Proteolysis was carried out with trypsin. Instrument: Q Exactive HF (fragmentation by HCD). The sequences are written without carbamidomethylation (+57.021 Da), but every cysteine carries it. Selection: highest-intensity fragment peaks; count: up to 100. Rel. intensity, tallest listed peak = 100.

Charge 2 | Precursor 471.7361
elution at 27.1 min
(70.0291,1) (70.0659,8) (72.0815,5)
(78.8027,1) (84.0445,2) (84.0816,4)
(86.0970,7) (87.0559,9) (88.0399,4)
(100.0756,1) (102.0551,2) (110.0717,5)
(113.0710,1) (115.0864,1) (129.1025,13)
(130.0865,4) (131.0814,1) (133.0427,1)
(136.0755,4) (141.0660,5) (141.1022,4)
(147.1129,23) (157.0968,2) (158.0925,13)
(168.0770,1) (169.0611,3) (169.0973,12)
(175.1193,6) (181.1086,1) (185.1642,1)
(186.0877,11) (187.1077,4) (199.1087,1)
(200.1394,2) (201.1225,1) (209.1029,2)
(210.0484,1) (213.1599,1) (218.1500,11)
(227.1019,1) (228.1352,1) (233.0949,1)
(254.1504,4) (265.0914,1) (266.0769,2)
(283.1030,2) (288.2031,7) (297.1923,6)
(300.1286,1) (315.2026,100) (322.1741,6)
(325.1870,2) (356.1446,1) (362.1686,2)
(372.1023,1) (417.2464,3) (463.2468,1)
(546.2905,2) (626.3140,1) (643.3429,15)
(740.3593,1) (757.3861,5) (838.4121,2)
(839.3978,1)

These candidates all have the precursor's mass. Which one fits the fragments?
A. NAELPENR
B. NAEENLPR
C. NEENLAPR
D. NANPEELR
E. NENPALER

Answer: D
In terms of matched b and y ions, the counts are 3 for A, 3 for B, 1 for C, 9 for D and 2 for E.

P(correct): 99%
Matched peaks: 175.1193 = y1 +R, 288.2031 = y2 +L, 417.2464 = y3 +E, 546.2905 = y4 +E, 643.3429 = y5 +P, 322.1741 = y5^2, 757.3861 = y6 +N, 186.0877 = b2 +NA, 300.1286 = b3 +N, 626.3140 = y5-17, 740.3593 = y6-17, 168.0770 = b2-18, 169.0611 = b2-17, 283.1030 = b3-17, 87.0559 = a1, 158.0925 = a2, 356.1446 = internal PEE, 70.0659 = imm(P), 84.0445 = imm(E-18), 86.0970 = imm(L/I), 102.0551 = imm(E)